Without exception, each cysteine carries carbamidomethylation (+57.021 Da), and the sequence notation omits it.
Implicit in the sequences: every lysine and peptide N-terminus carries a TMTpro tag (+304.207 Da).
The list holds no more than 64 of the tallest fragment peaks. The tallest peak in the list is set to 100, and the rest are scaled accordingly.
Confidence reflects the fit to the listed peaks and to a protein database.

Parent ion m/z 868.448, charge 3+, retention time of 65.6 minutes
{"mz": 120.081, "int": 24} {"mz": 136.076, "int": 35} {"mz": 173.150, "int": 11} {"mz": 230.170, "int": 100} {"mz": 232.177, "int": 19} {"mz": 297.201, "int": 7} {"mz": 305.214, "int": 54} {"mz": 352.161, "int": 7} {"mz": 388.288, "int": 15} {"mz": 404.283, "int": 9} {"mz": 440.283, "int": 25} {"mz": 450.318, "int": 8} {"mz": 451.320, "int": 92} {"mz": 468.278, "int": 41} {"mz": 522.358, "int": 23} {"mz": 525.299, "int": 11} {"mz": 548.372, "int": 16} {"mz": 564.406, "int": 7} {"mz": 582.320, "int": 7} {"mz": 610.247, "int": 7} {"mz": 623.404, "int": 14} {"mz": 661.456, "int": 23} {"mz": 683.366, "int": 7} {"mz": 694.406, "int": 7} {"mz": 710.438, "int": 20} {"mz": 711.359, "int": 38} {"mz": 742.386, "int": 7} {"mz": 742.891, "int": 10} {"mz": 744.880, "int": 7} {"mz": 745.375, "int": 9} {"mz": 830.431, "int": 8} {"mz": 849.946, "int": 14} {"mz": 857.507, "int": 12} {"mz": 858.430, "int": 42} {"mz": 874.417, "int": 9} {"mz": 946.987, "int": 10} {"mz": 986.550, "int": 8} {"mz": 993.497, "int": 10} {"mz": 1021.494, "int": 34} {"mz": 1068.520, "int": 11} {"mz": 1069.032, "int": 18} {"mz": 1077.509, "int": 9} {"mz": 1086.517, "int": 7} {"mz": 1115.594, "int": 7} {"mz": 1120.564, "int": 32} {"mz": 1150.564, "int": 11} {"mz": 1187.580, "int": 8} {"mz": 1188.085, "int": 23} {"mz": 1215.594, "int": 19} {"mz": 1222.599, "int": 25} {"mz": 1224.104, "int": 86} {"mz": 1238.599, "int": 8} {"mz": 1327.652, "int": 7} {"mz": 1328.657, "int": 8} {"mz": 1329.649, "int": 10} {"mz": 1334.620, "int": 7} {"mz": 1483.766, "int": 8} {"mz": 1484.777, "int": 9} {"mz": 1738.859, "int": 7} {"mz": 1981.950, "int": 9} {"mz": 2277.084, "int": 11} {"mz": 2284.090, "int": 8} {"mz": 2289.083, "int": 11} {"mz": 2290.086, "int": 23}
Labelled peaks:
ion	m/z
imm(F)	120.081
imm(Y)	136.076
cleaved tag	305.214
a1	440.283
y1	451.320
b1	468.278
y2	522.358
b2	525.299
b3	582.320
y3	623.404
a4	683.366
y4	710.438
b4	711.359
y10++	742.386
y10++ iso1	742.891
b10++	744.880
a5	830.431
y5	857.507
b5	858.430
y13++	946.987
y6	986.550
a6	993.497
b6	1021.494
y16++	1068.520
y7	1115.594
b7	1120.564
y10	1483.766
y10 iso1	1484.777
Sequence: YGGEFYVPRDEEFSTAK
Estimated confidence: very high, 99%
Alternatives: -
Mods: only the fixed ones | Formula: C107[13C]14H177N23[15N]4O36 | Theoretical neutral mass: 2602.3201 Da | Share of listed intensity explained: 51% | Precursor neutral mass: 2602.322 Da

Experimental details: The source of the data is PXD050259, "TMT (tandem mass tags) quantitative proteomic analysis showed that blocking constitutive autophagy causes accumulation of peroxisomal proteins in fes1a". Source species: Arabidopsis thaliana. Sample conditions: material: seedlings; medium: MS solid medium. Proteins were cut into peptides with trypsin. How were the spectra acquired? On Q Exactive HF, using HCD.